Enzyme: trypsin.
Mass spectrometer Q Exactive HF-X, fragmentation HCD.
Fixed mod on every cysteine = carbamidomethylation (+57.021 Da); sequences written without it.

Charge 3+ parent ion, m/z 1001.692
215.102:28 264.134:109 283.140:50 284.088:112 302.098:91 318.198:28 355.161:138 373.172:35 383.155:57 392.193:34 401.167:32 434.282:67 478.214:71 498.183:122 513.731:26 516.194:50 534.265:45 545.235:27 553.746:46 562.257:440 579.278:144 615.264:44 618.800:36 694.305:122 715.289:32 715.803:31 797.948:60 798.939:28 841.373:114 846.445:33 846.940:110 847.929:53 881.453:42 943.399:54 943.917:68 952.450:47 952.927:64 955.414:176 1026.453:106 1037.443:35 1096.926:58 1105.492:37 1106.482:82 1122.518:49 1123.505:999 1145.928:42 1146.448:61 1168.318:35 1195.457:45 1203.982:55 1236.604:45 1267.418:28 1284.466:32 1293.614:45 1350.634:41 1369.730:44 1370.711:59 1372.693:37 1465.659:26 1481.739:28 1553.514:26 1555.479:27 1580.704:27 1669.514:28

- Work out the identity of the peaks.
  318.198 (y2), 579.278 (y4), 694.305 (y5), 841.373 (y6), 955.414 (y7), 478.214 (y7^2+), 1026.453 (y8), 513.731 (y8^2+), 1123.505 (y9), 562.257 (y9^2+), 618.800 (y10^2+), 1350.634 (y11), 1465.659 (y12), 1580.704 (y13), 302.098 (b3), 401.167 (b4), 516.194 (b5), 615.264 (b6), 1105.492 (y9-18), 1106.482 (y9-17), 553.746 (y9-17^2+), 1145.928 (y19-98^2+), 1195.457 (y20-98^2+), 284.088 (b3-18), 383.155 (b4-18), 498.183 (b5-18), 1669.514 (b15-98), 373.172 (a4), 215.102 (DV internal), 283.140 (PAN internal), 545.235 (PANFD internal)

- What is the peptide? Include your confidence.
  EGDVDVS[Phospho]DS[Phospho]DDEDDNLPANFDTCHR[Label:13C(6)]
Confidence in the match: 0.99